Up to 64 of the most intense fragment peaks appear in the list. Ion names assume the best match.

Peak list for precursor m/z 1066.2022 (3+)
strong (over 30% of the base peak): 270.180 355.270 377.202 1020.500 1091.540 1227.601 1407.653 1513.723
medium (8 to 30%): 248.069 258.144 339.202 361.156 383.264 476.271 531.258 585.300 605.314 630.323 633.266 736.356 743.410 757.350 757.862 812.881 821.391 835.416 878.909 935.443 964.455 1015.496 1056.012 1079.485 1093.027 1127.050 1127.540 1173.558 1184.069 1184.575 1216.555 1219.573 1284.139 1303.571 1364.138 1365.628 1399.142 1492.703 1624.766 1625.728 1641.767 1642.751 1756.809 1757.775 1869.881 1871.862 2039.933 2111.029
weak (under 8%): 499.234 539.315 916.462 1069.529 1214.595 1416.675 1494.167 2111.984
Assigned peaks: y3 = 377.202 | y4 = 476.271 | y5 = 605.314 | y6 = 736.356 | y7 = 835.416 | y8 = 964.455 | y9 = 1079.485 | y10 = 1216.555 | y11 = 1303.571 | y12 = 1416.675 | y13 = 1513.723 | y13^2 = 757.350 | y14 = 1641.767 | y14^2 = 821.391 | y15 = 1756.809 | y15^2 = 878.909 | y16 = 1869.881 | y16^2 = 935.443 | y18^2 = 1020.500 | y19 = 2111.029 | y19^2 = 1056.012 | y20^2 = 1091.540 | y21^2 = 1127.050 | y22^2 = 1184.069 | y23^2 = 1227.601 | y24^2 = 1284.139 | y25^2 = 1364.138 | y26^2 = 1407.653 | y28^2 = 1492.703 | b3 = 270.180 | b4 = 383.264 | b6 = 630.323 | b7 = 743.410 | y2-H2O = 258.144 | y14-NH3 = 1624.766 | y14-NH3^2 = 812.881 | y26-NH3^2 = 1399.142 | b11-NH3 = 1069.529 | a4 = 355.270 | int. SC(+57.02) = 248.069 | int. QPL = 339.202 | y22^2 M+1 = 1184.575
Best match: VLGISC(+57.02)ISNAAAGILDQPLSHDEVMEVTEK
Chance of being right: 0.99
Mods: carbamidomethylation on C6
Chemical formula: C136H226N36O48S2
Error: +1.8 ppm
Intensity explained: 79%
Bonds covered: 25 of 29
From protein: Purine nucleoside phosphorylase (BATR1942_10025, A0ABN3ZAJ5)
Taxon: Bacillus atrophaeus
Measured neutral mass: 3195.585 Da
Stretches of unproven order: V1-L2, G13-I14, T28-K30

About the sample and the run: The sample derives from Bacillus atrophaeus ATCC 9372. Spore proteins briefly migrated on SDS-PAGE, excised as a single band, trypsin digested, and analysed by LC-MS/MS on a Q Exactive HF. enzyme=trypsin. MS instrument: Q Exactive HF.